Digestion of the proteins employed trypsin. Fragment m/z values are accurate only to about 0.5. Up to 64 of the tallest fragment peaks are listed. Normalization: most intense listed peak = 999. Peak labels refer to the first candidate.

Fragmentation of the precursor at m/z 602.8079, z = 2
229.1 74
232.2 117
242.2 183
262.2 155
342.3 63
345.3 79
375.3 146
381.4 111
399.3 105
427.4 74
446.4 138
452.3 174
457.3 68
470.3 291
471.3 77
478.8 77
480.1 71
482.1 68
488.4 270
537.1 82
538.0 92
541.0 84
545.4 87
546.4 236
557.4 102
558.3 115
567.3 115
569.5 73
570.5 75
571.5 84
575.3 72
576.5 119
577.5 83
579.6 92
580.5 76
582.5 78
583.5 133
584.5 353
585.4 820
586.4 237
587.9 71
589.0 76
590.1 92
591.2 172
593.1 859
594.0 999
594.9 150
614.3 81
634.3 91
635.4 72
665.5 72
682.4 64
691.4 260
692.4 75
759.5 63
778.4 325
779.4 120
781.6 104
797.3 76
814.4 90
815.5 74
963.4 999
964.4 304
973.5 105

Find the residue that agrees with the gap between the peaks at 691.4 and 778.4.
That is a gap of 87.0, so it matches serine (S) (residue mass 87.0).

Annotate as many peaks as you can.
232.2 y2, 242.2 b2, 345.3 y3, 399.3 a4, 427.4 b4, 446.4 y4, 546.4 y11 2+, 571.5 b6, 594.0 precursor-H2O 2+, 634.3 y6, 691.4 y7, 692.4 y7 isotope, 759.5 b8, 778.4 y8, 779.4 y8 isotope, 963.4 y10, 964.4 y10 isotope, 973.5 b10

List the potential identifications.
IQGQSGGMTIGR - 99%

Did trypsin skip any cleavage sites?
Missed cleavages: none.

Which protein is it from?
Uncharacterized protein (CGI_10003795, K1PCN1), residues 33 to 44.

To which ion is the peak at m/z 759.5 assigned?
Ion: b8. m/z: 759.5. Corresponds to the first 8 residues (IQGQSGGM), charge 1+.